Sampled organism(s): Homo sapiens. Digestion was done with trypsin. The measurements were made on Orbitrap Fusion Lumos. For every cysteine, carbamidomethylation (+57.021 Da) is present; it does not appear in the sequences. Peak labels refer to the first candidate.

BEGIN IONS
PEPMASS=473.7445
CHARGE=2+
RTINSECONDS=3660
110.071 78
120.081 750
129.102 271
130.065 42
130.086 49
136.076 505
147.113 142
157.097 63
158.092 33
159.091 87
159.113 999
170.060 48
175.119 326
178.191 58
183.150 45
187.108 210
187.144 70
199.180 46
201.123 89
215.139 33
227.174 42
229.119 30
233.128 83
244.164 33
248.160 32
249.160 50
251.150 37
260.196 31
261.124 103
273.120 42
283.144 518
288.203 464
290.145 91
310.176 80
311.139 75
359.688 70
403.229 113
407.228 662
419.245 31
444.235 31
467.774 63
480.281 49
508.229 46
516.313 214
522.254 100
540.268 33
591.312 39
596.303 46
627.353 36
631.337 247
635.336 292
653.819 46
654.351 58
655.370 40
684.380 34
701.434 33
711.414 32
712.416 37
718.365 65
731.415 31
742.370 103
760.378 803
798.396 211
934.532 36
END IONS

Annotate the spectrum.
175.119 y1 +R | 290.145 y2 +D | 403.229 y3 +L | 516.313 y4 +L | 631.337 y5 +D | 760.378 y6 +E | 187.108 b2 +SV | 158.092 y1-NH3 | 273.120 y2-NH3 | 742.370 y6-H2O | 159.113 a2

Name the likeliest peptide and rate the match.
SVEDLLDR - 99%
Looks chimeric with: FYIDPYK/2 at m/z 473.24, with 147.113 y1 | 310.176 y2 | 311.139 b2 | 407.228 y3 | 522.254 y4 | 635.336 y5 | 798.396 y6